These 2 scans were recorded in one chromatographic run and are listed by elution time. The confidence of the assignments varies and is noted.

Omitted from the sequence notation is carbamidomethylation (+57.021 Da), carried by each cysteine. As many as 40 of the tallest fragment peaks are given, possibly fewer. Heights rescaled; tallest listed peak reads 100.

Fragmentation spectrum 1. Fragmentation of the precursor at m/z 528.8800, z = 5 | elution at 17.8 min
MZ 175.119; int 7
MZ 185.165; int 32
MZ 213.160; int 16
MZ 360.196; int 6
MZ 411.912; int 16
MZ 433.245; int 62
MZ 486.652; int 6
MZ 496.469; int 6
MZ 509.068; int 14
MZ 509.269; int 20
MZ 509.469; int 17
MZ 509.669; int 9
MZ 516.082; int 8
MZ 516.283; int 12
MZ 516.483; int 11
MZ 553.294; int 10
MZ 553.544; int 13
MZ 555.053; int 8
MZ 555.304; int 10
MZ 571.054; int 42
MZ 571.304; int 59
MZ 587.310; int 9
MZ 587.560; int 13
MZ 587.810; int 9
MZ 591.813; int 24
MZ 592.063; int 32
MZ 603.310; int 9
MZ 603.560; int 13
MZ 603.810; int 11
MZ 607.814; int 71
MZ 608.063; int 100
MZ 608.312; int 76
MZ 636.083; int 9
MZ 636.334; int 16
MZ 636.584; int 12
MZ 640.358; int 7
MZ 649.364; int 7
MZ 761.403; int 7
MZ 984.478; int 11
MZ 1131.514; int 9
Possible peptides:
  VLM[Oxidation]ATNRPDTLDPALM[Oxidation]RPGRLDR | weak
Measured neutral mass: 2639.364 Da
Fragment annotation: y11^3 at 433.245, a2 at 185.165, y22^5 iso1 at 509.269, y22^5 iso2 at 509.469, b2 at 213.160, y22^5 at 509.068, parent-CH4SO^5 iso1 at 516.283, parent-CH4SO^5 iso2 at 516.483, y22^5 iso3 at 509.669, parent-CH4SO^5 at 516.082, y11^2 at 649.364, y11-H2O^2 at 640.358, y1 at 175.119, b3 at 360.196

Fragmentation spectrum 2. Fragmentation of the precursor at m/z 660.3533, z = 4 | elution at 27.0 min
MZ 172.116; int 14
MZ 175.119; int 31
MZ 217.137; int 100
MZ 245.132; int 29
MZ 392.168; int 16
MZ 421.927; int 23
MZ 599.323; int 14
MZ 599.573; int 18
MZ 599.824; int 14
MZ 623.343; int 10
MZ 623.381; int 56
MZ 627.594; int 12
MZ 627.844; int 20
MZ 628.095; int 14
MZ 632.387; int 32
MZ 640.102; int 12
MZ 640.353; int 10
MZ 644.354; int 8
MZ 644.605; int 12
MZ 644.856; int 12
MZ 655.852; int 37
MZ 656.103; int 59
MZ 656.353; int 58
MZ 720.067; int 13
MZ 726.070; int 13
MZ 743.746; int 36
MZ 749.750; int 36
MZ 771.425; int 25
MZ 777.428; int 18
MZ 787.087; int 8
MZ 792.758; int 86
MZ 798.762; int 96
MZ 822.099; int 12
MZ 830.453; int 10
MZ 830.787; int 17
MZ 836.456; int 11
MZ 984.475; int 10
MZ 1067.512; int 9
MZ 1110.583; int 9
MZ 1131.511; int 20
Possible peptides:
  MIM[Oxidation]ATNRPDTLDPALLRPGRLDR | strong
Taxon: Homo sapiens; Measured neutral mass: 2637.384 Da
Fragment annotation: a2 at 217.137, y21^3 at 798.762, parent-NH3^4 at 656.103, parent-NH3^4 iso1 at 656.353, y11-H2O^2 at 623.381, parent-H2O^4 at 655.852, y20^3 at 749.750, y11^2 at 632.387, y1 at 175.119, b2 at 245.132, y11^3 at 421.927, y22^4 iso1 at 627.844, b3 at 392.168, y5-NH3 at 599.323, y22^4 iso2 at 628.095, y19^3 at 726.070, parent-CH4SO^4 iso1 at 644.605, y22^4 at 627.594, b22^3 at 822.099, parent-CH4SO^4 iso2 at 644.856, y22^3 at 836.456, parent-CH4SO^4 at 644.354

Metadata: Sample from Homo sapiens. In situ photo-crosslinking (SDA, UV) of HCT116 cells with a tagged proteasome subunit, followed by pull-down and crosslinking mass spectrometry to map proteasome interactions. These runs are size-exclusion fractions of enriched crosslinked peptides from the 26S proteasome, measured with a BoxCar method. Sample conditions: treatment: in situ SDA crosslinking with UV; fraction: SEC fraction 7. Digested with trypsin. The instrument used was Orbitrap Eclipse.